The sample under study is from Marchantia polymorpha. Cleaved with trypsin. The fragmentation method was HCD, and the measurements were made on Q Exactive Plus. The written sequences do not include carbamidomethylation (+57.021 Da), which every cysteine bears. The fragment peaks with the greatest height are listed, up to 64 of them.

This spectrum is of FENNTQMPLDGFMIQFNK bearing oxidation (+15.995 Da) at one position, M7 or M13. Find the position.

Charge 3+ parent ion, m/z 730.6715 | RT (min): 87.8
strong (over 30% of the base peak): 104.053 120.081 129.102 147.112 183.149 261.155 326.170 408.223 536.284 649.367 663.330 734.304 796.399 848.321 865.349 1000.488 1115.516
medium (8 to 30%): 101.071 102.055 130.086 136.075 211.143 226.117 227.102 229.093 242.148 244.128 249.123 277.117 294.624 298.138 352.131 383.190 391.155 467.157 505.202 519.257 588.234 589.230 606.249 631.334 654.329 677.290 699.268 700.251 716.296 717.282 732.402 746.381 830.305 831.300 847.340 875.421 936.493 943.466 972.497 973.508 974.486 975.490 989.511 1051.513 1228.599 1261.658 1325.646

The site is M13, and the peptide is written FENNTQMPLDGFM(ox)IQFNK. Evidence: y11(2+) at 663.330, b7 at 865.349 and y9 at 1115.516. Fits M13. Does not fit M7.

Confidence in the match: 0.99
Identified fragments: {"147.112": "y1", "261.155": "y2", "408.223": "y3", "536.284": "y4", "649.367": "y5", "796.399": "y6", "943.466": "y7", "1000.488": "y8", "1115.516": "y9", "1228.599": "y10", "1325.646": "y11", "663.330": "y11(2+)", "277.117": "b2", "391.155": "b3", "505.202": "b4", "606.249": "b5", "734.304": "b6", "865.349": "b7", "129.102": "y1-H2O", "130.086": "y1-NH3", "244.128": "y2-NH3", "519.257": "y4-NH3", "732.402": "y6-CH4SO", "936.493": "y8-CH4SO", "1051.513": "y9-CH4SO", "1261.658": "y11-CH4SO", "631.334": "y11-CH4SO(2+)", "654.329": "y11-H2O(2+)", "588.234": "b5-H2O", "716.296": "b6-H2O", "717.282": "b6-NH3", "847.340": "b7-H2O", "848.321": "b7-NH3", "249.123": "a2", "183.149": "internal-PL-CO", "211.143": "internal-PL", "229.093": "internal-NN", "242.148": "internal-IQ", "326.170": "internal-PLD", "352.131": "internal-GFM(ox)", "383.190": "internal-PLDG", "467.157": "internal-DGFM(ox)", "677.290": "internal-PLDGFM(ox)", "101.071": "imm Q", "102.055": "imm E", "104.053": "imm M", "120.081": "imm F"}